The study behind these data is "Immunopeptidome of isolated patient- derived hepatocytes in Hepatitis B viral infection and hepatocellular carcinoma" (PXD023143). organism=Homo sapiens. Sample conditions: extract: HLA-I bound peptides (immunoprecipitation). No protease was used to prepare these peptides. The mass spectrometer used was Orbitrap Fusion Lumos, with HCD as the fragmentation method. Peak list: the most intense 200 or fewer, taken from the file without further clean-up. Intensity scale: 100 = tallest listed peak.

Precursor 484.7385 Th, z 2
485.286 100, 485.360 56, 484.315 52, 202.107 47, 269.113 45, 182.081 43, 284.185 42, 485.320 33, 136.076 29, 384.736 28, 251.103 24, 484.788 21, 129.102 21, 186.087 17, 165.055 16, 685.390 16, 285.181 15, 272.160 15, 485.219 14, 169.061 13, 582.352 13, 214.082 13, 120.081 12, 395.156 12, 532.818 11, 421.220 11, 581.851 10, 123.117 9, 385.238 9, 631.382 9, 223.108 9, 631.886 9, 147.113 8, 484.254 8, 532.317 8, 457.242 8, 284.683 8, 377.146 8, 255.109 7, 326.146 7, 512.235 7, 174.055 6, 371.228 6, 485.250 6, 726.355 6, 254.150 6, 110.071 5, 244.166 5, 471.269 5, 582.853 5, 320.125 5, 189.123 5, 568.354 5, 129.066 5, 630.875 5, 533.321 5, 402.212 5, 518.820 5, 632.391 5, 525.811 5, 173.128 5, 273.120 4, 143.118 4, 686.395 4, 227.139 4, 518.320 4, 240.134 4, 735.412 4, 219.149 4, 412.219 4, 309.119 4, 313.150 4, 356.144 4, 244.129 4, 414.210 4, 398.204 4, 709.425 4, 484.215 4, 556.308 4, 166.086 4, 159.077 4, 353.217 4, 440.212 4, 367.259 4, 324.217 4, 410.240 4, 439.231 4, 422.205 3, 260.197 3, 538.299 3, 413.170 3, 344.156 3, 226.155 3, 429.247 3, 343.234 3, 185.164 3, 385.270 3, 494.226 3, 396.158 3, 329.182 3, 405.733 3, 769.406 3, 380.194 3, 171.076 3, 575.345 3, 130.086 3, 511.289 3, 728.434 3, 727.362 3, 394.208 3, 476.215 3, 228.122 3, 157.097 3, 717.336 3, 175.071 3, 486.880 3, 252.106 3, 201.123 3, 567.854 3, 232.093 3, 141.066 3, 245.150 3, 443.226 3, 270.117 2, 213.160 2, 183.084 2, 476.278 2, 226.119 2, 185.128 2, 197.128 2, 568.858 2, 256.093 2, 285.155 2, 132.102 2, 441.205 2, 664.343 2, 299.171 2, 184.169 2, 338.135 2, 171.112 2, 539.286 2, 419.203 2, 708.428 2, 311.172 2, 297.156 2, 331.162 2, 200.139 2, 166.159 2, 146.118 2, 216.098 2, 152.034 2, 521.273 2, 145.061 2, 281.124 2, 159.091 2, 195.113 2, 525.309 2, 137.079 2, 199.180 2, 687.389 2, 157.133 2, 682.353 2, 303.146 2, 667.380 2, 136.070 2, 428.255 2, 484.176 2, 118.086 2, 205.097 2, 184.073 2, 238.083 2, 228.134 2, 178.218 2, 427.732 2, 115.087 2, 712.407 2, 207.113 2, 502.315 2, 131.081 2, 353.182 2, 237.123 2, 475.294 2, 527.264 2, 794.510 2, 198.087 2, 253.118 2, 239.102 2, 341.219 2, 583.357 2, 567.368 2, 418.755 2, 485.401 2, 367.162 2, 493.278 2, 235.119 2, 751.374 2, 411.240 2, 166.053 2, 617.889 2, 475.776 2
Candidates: {"GQSALVGSSY": "99%"}
Modifications: none
Calculated monoisotopic mass: 967.4611 Da
Error: +1.4 ppm
Protein: Glucose-6-phosphate exchanger SLC37A4 (SLC37A4, O43826)
Protein positions: 256-265
Protein's organism: Homo sapiens
Residues whose order the peaks leave open: G1-Q2
Annotation: 182.08 is y1, 269.11 is y2, 356.14 is y3, 413.17 is y4, 512.24 is y5, 186.09 is b2, 273.12 is b3, 344.16 is b4, 457.24 is b5, 556.31 is b6, 251.10 is y2-18, 338.14 is y3-18, 395.16 is y4-18, 494.23 is y5-18, 169.06 is b2-17, 255.11 is b3-18, 256.09 is b3-17, 326.15 is b4-18, 439.23 is b5-18, 440.21 is b5-17, 538.30 is b6-18, 539.29 is b6-17, 682.35 is b8-18, 429.25 is a5, 214.08 is internal GSS-18, 226.12 is internal VGS-18, 232.09 is internal GSS, 244.13 is internal VGS, 254.15 is internal SAL-18, 272.16 is internal SAL, 331.16 is internal VGSS, 341.22 is internal ALVG, 371.23 is internal SALV, 136.08 is imm(Y), 137.08 is imm(Y)+i, 183.08 is y1+i, 252.11 is y2-18+i, 270.12 is y2+i, 396.16 is y4-18+i